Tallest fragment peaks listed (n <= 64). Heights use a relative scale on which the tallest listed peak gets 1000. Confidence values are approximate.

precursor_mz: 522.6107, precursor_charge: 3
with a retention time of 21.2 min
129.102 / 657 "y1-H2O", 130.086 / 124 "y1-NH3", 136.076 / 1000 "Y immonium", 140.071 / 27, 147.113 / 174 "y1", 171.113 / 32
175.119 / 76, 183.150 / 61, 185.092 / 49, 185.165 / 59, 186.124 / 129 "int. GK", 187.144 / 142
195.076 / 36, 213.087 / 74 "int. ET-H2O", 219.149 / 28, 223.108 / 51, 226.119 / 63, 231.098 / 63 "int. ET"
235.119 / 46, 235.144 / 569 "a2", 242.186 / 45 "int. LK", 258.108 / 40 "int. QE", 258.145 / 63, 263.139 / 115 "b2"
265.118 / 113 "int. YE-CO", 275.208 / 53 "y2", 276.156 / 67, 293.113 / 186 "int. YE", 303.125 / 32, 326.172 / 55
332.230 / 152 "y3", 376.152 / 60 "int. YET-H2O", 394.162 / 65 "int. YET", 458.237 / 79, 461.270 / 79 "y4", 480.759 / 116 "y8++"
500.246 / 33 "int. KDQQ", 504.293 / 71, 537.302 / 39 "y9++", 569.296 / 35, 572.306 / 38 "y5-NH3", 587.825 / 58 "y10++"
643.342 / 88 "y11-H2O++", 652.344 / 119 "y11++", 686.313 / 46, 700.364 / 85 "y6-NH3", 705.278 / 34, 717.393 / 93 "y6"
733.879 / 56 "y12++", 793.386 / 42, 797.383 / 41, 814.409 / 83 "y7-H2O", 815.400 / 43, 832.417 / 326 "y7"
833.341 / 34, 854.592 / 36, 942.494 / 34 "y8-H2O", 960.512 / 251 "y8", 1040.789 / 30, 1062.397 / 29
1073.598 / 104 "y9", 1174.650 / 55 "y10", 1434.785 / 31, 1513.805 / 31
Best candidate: VYETLKDQQEGKK
Est. probability: 0.99
PTMs: none; Formula: C68H112N18O24; Backbone bonds with an ion: 11 of 12; From protein: ATP-dependent RNA helicase DDX1 (DDX1, Q92499); Location: 64-76

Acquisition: Sample source (organism): Homo sapiens. Experimental condition: clinical group: histologically normal; time: fetal; material: liver; extract: basic reversed-phase peptide fractionation; method: basic reversed-phase fractionation, LTQ Orbitrap Elite; fraction: 22. The fragmentation method was HCD.